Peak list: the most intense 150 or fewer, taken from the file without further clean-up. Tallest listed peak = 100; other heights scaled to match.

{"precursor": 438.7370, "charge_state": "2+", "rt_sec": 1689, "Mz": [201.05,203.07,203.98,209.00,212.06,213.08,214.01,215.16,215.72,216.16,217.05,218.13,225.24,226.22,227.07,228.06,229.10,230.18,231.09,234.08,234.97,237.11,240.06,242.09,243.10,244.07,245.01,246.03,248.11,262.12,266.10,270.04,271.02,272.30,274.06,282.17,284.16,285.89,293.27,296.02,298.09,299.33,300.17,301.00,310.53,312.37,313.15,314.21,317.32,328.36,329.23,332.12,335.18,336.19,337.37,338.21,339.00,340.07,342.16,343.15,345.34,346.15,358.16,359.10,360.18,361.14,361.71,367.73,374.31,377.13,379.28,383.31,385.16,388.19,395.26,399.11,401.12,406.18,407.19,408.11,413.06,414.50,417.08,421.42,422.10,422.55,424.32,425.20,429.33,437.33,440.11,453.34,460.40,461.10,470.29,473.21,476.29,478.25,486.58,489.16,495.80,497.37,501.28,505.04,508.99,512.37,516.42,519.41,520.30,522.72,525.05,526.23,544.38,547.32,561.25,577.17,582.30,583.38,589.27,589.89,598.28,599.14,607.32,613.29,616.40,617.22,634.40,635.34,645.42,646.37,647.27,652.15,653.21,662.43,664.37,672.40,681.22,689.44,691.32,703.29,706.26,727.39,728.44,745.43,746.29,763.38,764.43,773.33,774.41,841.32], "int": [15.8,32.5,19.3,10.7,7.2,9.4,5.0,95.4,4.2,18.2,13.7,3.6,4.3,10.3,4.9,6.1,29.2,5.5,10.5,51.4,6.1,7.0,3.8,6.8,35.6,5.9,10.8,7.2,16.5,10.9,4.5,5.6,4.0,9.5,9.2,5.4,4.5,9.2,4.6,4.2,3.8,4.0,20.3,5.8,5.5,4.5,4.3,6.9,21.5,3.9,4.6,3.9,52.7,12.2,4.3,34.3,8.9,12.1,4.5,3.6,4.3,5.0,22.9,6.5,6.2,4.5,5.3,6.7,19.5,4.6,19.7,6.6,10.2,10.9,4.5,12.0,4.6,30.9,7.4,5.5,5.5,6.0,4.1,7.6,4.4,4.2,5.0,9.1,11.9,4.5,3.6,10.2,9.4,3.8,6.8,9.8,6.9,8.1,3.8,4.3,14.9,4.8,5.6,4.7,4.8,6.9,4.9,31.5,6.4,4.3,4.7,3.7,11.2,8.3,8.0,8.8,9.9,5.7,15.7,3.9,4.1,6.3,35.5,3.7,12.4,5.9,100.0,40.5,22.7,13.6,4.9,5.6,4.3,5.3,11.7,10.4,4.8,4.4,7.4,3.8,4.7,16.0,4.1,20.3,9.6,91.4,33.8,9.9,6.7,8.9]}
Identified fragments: 215.16 a2, 234.08 y2, 243.10 b2, 335.18 y3, 340.07 b3-18, 358.16 b3, 359.10 b3 M+1, 388.19 y4-18, 406.18 y4, 407.19 y4 M+1, 501.28 y5-18, 519.41 y5, 520.30 y5 M+1, 634.40 y6, 635.34 y6 M+1, 763.38 y7, 764.43 y7 M+1
Peptide call: LEDLATSK
Match confidence: 99%
Elemental formula: C37H65N9O15 | Calculated mass: 875.4600 Da | Precursor error: -0.6 ppm | Bond coverage: 6 of 7 | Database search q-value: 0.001

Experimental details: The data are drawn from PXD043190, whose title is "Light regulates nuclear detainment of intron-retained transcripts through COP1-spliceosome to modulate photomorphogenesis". Sample organism: Arabidopsis thaliana. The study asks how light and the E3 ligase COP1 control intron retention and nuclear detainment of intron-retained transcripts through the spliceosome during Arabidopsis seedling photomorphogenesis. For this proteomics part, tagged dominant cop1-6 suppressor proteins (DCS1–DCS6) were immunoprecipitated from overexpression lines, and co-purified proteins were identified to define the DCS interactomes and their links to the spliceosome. Conditions of this sample: genotype: DCS6 overexpression (YFP tag); treatment: immunoprecipitation bait DCS6 (YFP tag). The digesting enzyme was trypsin. Spectra were acquired by HCD fragmentation; the instrument was Orbitrap Fusion. Fragment m/z values are accurate only to about 0.5.